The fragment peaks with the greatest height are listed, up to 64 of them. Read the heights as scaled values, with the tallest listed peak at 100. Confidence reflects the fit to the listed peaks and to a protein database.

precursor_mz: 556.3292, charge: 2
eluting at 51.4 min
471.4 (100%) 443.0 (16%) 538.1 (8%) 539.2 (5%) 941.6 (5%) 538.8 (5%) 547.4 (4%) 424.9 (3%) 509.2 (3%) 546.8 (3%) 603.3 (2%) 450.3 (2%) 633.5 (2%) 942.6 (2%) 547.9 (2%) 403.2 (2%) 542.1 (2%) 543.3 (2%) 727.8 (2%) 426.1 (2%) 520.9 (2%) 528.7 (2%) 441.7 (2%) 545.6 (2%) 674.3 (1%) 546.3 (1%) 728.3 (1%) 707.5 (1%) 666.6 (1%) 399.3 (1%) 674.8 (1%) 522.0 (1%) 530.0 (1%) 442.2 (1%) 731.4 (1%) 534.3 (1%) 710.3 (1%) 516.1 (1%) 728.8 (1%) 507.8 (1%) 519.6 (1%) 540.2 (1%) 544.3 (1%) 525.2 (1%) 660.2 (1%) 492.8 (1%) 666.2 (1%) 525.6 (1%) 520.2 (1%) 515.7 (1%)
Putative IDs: {"GIPLQSIVER": "95%"}
Modified residues: none
Elemental formula: C49H86N14O15
Error: +3.7 ppm
Bonds covered: 2 of 9
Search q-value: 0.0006
Observed mass: 1110.644 Da
Stretches of unproven order: G1-I2, P3-Q5, S6-R10
Fragment assignments: 603.3 y5 | 941.6 y8 | 471.4 y8^2+ | 509.2 b5 | 547.4 prec-18^2+ | 942.6 y8 isotope

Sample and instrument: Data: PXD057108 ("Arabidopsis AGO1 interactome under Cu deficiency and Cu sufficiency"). The biological material was derived from Arabidopsis thaliana. Proteins were digested with trypsin. Spectra were acquired by CID fragmentation; the instrument was Orbitrap Fusion. Fragment tolerance: 0.5 m/z.